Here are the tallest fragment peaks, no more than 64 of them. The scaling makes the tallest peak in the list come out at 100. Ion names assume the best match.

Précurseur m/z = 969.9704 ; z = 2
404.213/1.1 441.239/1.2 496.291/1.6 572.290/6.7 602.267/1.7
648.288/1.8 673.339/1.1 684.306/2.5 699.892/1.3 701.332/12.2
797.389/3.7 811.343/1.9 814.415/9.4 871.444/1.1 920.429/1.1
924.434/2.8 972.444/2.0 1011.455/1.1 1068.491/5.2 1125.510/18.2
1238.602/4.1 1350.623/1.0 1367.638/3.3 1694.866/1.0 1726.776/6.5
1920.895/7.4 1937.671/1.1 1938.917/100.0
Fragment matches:
404.213,y_4
648.288,y_6
811.343,y_7
924.434,y_8
1011.455,y_9
1068.491,y_10
1125.510,y_11
1238.602,y_12
1367.638,y_13
1726.776,y_16
920.429,y_17++
441.239,b_4
572.290,b_5
701.332,b_6
814.415,b_7
871.444,b_8
1350.623,y_13-NH3
684.306,b_6-NH3
797.389,b_7-NH3
673.339,a_6
1938.917,parent
Peptide call: VINNMEIGGSLYDEEGAK
Assignment confidence: 0.90
Chemical formula: C82H131N21O31S
Monoisotopic mass: 1937.9041 Da
Backbone bonds with an ion: 12 of 17
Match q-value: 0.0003
Order not fixed by the main ion series: D13-E14, E15-K18

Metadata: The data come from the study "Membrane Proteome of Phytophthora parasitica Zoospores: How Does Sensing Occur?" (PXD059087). In terms of species, the sample is from Phytophthora nicotianae. Sample conditions: material: zoospore cell body membrane fraction; time: zoospore stage; medium: V8 liquid medium, then 2% water agar for 7 days, zoospores released in water; extract: membrane-enriched (Mem-PER), SDS-PAGE gel band in-gel tryptic digest. Cleavage enzyme: trypsin. The experiment used timsTOF Pro as its mass spectrometer.